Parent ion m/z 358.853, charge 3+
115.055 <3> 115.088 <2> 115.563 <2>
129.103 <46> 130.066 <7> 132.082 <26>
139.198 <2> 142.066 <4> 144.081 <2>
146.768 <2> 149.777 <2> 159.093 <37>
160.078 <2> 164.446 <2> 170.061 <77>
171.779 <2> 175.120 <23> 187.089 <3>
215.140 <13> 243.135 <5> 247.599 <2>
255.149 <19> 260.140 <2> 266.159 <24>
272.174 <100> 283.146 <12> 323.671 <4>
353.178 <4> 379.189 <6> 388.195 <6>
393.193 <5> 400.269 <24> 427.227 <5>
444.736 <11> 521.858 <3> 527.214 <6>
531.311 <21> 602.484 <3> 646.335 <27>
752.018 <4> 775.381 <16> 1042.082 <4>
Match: WLQ[+0.9840]DMKPR
Match confidence: very high
Elemental formula: C48H75N13O13S; Intensity explained: 61%; Bond coverage: 7 of 7; Precursor neutral mass: 1073.537 Da; Order taken from the database: none
Peaks accounted for: 175.120 (y1) | 272.174 (y2) | 400.269 (y3) | 531.311 (y4) | 266.159 (y4++) | 646.335 (y5) | 323.671 (y5++) | 775.381 (y6) | 388.195 (y6++) | 444.736 (y7++) | 255.149 (y2-NH3) | 379.189 (y6-H2O++) | 527.214 (b4-NH3) | 393.193 (b6-H2O++) | 353.178 (prec-NH3+++) | 215.140 (internal LQ[+0.9840]-CO) | 243.135 (internal LQ[+0.9840]) | 159.093 (imm(W))

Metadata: This sample is of Homo sapiens origin. MS2 fragmentation method: HCD.